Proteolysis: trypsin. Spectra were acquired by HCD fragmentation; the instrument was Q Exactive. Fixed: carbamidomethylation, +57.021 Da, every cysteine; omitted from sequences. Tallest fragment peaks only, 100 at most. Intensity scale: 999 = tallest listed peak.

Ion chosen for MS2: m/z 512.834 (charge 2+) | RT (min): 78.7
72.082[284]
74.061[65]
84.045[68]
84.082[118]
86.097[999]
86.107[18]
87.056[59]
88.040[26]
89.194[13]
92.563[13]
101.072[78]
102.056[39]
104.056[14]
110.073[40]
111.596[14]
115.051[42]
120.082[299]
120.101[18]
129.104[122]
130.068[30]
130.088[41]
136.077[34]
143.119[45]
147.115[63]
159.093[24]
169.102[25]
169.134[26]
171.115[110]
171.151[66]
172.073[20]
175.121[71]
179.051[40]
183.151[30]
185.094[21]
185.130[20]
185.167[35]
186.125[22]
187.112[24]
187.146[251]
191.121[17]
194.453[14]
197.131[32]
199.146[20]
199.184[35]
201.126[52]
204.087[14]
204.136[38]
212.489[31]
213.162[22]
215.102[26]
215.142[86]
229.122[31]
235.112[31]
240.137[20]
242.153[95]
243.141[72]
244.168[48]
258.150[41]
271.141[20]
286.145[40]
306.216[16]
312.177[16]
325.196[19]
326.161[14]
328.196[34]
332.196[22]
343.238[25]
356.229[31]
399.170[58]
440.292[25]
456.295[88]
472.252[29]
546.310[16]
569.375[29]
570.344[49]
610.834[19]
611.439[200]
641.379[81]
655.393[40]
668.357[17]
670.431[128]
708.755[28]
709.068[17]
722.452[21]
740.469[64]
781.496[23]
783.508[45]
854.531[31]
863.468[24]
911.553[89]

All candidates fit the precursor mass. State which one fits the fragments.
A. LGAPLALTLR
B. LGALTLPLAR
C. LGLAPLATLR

B; LGALTLPLAR.

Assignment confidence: 0.95
Ions assigned:
  74.061 immonium T
  86.097 immonium L/I
  143.119 a2
  171.115 b2
  175.121 y1
  242.153 b3
  456.295 y4
  569.375 b6
  670.431 y6
  783.508 y7
  854.531 y8
  911.553 y9